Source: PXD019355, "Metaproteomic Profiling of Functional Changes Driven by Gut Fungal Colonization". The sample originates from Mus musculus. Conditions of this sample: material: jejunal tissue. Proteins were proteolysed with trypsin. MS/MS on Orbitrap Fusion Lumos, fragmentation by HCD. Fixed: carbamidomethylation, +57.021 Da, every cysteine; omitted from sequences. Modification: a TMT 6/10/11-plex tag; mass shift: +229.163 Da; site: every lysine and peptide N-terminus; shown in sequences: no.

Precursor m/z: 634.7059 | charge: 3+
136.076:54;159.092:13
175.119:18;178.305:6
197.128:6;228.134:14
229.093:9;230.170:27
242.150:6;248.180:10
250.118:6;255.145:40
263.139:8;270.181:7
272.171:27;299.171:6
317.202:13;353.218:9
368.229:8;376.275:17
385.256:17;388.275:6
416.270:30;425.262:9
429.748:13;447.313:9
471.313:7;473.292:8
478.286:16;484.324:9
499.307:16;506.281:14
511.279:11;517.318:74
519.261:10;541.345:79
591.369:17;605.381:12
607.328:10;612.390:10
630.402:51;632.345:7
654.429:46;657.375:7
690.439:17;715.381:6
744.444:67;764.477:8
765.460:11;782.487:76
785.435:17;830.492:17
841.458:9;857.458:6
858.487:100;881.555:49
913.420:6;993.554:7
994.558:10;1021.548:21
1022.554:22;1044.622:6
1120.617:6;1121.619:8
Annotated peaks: y1 at 175.12, y2 at 272.17, y3 at 385.26, y4 at 484.32, y5 at 541.35, y6 at 654.43, y7 at 782.49, y8 at 881.56, y9 at 1044.62, b1 at 317.20, b2 at 416.27, b3 at 517.32, b4 at 630.40, b5 at 744.44, b6 at 858.49, b7 at 1021.55, b8 at 1120.62, y2-17 at 255.15, y3-17 at 368.23, y7-17 at 765.46, b3-18 at 499.31, b4-18 at 612.39, b6-17 at 841.46, a2 at 388.28, a6 at 830.49, a7 at 993.55, int. LN at 228.13, int. NN at 229.09, int. QL at 242.15, int. YV at 263.14, int. LGV at 270.18, int. QLG at 299.17, Y immonium at 136.08, tag ion at 230.17, b7 M+1 at 1022.55, b8 M+1 at 1121.62
Rank 1: SVTLNNYVQLGVLPR - confident, 99%
Mods: only the fixed ones | Elemental formula: C83[13C]4H145N22[15N]O24 | Mass error: +1.1 ppm | Bonds covered: 14 of 14 | Protein match: Chymotrypsin-like elastase family member 1 (Cela1, Q91X79) | Protein positions: 128-142